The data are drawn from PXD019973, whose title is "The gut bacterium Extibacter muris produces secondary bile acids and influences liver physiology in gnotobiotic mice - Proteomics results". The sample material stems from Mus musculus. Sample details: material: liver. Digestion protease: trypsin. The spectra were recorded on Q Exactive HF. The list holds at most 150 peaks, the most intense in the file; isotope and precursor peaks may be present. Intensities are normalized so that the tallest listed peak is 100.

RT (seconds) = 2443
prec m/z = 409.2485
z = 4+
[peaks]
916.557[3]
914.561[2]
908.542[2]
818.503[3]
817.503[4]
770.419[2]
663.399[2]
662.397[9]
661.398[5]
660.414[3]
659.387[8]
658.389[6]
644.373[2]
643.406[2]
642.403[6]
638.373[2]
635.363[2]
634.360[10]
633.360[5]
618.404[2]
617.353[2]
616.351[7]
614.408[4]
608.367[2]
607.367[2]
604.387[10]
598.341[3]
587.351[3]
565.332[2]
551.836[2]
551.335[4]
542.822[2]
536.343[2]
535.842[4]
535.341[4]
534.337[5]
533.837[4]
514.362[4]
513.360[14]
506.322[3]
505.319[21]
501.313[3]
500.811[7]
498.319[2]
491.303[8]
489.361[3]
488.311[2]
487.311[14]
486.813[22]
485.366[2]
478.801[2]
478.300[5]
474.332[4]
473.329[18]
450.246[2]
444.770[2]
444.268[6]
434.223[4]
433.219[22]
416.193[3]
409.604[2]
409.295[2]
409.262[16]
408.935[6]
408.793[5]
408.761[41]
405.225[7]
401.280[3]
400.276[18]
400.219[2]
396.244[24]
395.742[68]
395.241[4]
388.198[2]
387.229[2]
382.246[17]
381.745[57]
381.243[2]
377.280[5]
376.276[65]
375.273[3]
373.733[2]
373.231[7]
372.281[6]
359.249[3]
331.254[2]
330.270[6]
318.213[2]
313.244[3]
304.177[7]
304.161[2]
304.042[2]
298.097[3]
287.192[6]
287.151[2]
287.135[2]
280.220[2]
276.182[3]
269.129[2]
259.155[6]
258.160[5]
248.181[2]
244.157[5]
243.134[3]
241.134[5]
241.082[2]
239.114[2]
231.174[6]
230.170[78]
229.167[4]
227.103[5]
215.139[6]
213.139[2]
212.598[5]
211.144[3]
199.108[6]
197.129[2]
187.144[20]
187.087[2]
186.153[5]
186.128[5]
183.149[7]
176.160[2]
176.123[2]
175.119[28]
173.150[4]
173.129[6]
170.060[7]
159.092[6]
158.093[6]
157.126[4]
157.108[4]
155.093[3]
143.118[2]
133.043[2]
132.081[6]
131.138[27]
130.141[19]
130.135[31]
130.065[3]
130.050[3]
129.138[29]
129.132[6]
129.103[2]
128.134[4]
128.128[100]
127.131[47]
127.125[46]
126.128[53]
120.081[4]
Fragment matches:
120.081 F immonium
126.128 reporter ion
127.125 reporter ion
127.131 reporter ion
128.128 reporter ion
128.134 reporter ion
129.132 reporter ion
129.138 reporter ion
130.135 reporter ion
130.141 reporter ion
131.138 reporter ion
230.170 cleaved tag
231.174 cleaved tag 13C
244.157 y2-H2O++
276.182 a2
287.151 b2-NH3
304.177 b2
359.249 y1-NH3
376.276 y1
377.280 y1 13C
387.229 b4-NH3++
395.742 b4++
396.244 b4++ 13C
405.225 a3
416.193 b3-NH3
433.219 b3
434.223 b3 13C
444.268 b5++
444.770 b5++ 13C
487.311 y2-H2O
488.311 y2-H2O 13C
500.811 b6++
501.313 b6++ 13C
505.319 y2
506.322 y2 13C
565.332 b7++
616.351 y3-H2O
617.353 y3-H2O 13C
634.360 y3
635.363 y3 13C
Best match: RFEK(tmt)PLEEK(tmt)
Conf.: 0.99
Mods: a TMT 6/10/11-plex tag on K4 and a TMT 6/10/11-plex tag on K9 | Molecular formula: C69[13C]8H126N16[15N]2O20 | Calculated mass: 1632.9605 Da | Precursor error: +2.7 ppm | Explained intensity: 55% | Backbone bonds with an ion: 7 of 8 | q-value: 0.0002 | Taxon: Mus musculus | Measured neutral mass: 1632.965 Da